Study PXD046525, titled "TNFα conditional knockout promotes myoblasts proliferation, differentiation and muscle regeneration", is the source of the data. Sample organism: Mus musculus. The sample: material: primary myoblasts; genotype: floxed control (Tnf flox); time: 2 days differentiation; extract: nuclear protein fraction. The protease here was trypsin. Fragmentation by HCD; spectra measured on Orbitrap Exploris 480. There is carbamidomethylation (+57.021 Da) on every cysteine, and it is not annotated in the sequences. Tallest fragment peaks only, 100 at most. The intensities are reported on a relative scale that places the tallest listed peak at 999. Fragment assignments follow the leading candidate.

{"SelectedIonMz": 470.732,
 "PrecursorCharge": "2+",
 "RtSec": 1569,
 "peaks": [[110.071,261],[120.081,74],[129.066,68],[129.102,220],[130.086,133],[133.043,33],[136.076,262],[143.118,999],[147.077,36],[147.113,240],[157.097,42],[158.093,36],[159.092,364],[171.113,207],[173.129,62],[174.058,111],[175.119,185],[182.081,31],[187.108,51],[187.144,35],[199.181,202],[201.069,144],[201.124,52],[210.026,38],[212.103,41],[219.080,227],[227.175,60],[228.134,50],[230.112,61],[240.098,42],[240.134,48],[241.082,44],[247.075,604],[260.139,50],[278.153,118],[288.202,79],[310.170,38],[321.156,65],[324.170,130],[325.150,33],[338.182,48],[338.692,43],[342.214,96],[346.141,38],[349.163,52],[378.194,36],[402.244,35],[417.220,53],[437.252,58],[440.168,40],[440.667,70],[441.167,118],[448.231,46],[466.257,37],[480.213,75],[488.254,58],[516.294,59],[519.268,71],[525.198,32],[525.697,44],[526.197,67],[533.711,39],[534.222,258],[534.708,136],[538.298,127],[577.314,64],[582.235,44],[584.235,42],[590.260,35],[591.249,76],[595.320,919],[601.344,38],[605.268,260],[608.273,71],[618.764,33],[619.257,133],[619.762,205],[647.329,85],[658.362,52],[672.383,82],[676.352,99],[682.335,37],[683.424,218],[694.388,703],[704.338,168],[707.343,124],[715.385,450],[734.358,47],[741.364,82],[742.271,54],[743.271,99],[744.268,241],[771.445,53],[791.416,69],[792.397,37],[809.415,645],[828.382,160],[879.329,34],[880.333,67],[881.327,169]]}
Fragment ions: 175.119 [y1], 338.182 [y2], 437.252 [y3], 538.298 [y4], 595.320 [y5], 694.388 [y6], 809.415 [y7], 247.075 [b2], 346.141 [b3], 158.093 [y1-NH3], 321.156 [y2-NH3], 577.314 [y5-H2O], 338.692 [y6-H2O²⁺], 219.080 [a2], 136.076 [immonium Y]
Candidate: MDVGTVYR, probability 0.99
Molecular formula: C40H65N11O13S | Explained intensity: 31% | Cleavages seen: 7 of 7 | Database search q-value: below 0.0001 | From protein: Dysferlin (Dysf, Q9ESD7) | Protein's organism: Mus musculus | Order taken from the database: none
Probably co-isolated: AVGIWHCGSCMK, 3+, precursor 469.21. Ions: 147.113 [y1], 171.113 [b2], 228.134 [b3], 278.153 [y2], 582.235 [y5], 742.271 [y6], 879.329 [y7]